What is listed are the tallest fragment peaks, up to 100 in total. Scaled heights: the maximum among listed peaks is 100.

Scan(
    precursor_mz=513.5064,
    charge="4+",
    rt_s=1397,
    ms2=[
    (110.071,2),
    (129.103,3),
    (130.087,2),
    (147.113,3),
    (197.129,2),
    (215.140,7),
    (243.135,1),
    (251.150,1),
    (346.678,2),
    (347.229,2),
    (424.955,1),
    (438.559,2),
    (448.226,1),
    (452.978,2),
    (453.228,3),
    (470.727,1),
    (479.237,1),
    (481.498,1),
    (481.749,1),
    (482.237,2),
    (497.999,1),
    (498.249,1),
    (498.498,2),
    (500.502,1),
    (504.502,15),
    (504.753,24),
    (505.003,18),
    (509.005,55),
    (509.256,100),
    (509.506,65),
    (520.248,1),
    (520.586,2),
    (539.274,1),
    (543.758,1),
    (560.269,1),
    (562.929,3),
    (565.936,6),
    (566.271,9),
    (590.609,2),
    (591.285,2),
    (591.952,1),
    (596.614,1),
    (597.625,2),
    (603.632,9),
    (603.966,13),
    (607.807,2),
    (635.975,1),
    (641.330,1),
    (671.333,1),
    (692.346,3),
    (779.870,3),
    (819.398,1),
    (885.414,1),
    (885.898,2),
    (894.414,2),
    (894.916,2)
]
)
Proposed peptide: EILHNTEKEQHTEDTVK, probability 99%
PTMs: none
Chemical formula: C86H139N25O33
Monoisotopic mass: 2049.9967 Da
Bonds covered: 11 of 16
Residues whose order the peaks leave open: T6-E7, Q10-H11, T12-D14, T15-V16
Fragment matches: 509.256 = parent-NH3 4+ | 509.506 = parent-NH3 4+ M+1 | 509.005 = parent-H2O 4+ | 603.966 = y15 3+ M+1 | 603.632 = y15 3+ | 566.271 = y14 3+ M+1 | 215.140 = a2 | 565.936 = y14 3+ | 147.113 = y1 | 692.346 = y6 | 779.870 = y13 2+ | 453.228 = y15 4+ M+1 | 129.103 = y1-H2O | 894.916 = b15-NH3 2+ | 130.087 = y1-NH3 | 520.586 = y13 3+ M+1 | 607.807 = y10 2+ | 482.237 = y12 3+ | 347.229 = y3 | 452.978 = y15 4+ | 110.071 = immonium H | 346.678 = y6 2+ | 894.414 = b15-H2O 2+ | 243.135 = b2 | 671.333 = b11-H2O 2+ | 251.150 = LH internal | 470.727 = y8-NH3 2+ | 520.248 = y13 3+ | 479.237 = y8 2+ | 819.398 = b7-H2O | 543.758 = y9 2+ | 641.330 = y16 3+

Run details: Organism of origin: Homo sapiens. Enzyme: trypsin. Fragmented using HCD.